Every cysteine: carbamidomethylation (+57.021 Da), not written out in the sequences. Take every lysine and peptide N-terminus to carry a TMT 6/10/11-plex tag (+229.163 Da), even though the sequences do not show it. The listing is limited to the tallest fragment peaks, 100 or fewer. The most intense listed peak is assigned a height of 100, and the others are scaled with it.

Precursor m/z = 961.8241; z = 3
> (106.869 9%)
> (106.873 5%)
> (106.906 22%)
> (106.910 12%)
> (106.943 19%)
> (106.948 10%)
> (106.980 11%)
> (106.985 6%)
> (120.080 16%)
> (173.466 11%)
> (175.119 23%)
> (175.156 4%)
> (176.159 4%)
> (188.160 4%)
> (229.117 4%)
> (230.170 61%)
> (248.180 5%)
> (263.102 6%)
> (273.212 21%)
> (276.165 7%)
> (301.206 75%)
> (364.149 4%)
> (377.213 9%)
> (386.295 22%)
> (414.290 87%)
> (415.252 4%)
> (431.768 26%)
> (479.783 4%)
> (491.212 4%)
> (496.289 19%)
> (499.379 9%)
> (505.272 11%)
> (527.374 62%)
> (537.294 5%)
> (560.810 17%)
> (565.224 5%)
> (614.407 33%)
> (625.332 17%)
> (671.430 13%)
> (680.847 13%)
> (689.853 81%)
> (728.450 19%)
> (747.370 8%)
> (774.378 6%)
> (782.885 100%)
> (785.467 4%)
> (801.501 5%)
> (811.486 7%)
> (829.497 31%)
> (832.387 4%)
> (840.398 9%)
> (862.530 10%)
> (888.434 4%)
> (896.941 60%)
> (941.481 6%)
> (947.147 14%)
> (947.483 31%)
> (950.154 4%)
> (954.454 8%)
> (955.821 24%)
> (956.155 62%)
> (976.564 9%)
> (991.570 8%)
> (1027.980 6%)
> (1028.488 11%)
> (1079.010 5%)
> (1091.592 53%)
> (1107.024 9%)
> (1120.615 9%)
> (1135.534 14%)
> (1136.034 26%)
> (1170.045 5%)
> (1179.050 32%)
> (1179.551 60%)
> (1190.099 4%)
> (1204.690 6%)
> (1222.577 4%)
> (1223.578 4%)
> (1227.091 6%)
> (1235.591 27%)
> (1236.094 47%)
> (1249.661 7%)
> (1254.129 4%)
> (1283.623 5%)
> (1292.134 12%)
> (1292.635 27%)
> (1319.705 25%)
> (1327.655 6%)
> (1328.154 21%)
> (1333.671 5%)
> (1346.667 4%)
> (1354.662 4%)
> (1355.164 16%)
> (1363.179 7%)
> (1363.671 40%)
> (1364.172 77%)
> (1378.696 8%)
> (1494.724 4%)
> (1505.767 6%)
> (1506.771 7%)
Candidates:
1) AIISGGTFDLDADEEEEKQTTR (99%)
Formula: C117[13C]8H201N29[15N]2O46
Bonds covered: 21 of 21
From protein: Uncharacterized protein (CTHT_0002540, G0RZD1)
Location: 209-230
Protein's organism: Chaetomium thermophilum
Measured neutral mass: 2882.450 Da
Stretches of unproven order: none
Fragment ions: 120.080 is imm. F, 175.119 is y1, 229.117 is int DL, 230.170 is intact tag, 263.102 is int FD, 273.212 is a1, 276.165 is y2, 301.206 is b1, 364.149 is int TFD, 377.213 is y3, 386.295 is a2, 414.290 is b2, 431.768 is y5^2, 491.212 is int FDLD, 496.289 is y6^2, 499.379 is a3, 505.272 is y4, 527.374 is b3, 560.810 is y7^2, 614.407 is b4, 625.332 is y8^2, 671.430 is b5, 680.847 is y9-18^2, 689.853 is y9^2, 728.450 is b6, 747.370 is y10^2, 774.378 is y11-17^2, 782.885 is y11^2, 801.501 is a7, 811.486 is b7-18, 829.497 is b7, 840.398 is y12^2, 862.530 is y5, 888.434 is y13-17^2, 896.941 is y13^2, 954.454 is y14^2, 955.821 is prec-18^3, 956.155 is prec-17^3, 976.564 is b8, 991.570 is y6, 1027.980 is y15^2, 1028.488 is y15^2 M+1, 1091.592 is b9, 1107.024 is y17^2, 1120.615 is y7, 1135.534 is y18^2, 1136.034 is y18^2 M+1, 1170.045 is y19-18^2, 1179.050 is y19^2, 1179.551 is y19^2 M+1, 1190.099 is b18^2, 1235.591 is y20^2, 1236.094 is y20^2 M+1, 1249.661 is y8, 1254.129 is b19^2, 1283.623 is y21-17^2, 1292.134 is y21^2, 1292.635 is y21^2 M+1, 1319.705 is b11, 1346.667 is b21-17^2, 1378.696 is y9, 1505.767 is b13, 1506.771 is b13 M+1

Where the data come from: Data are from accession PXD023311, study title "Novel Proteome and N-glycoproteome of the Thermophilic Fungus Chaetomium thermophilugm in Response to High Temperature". The sample was sourced from Thermochaetoides thermophila. Sample conditions: strain: CGMCC 3.17990; material: mycelium; medium: CCM medium; time: 3 days growth; temperature: 30, 50 and 55 °C mixed in one TMT set; fraction: 2. The enzyme used for digestion was trypsin. Instrument: Q Exactive Plus; fragmentation: HCD.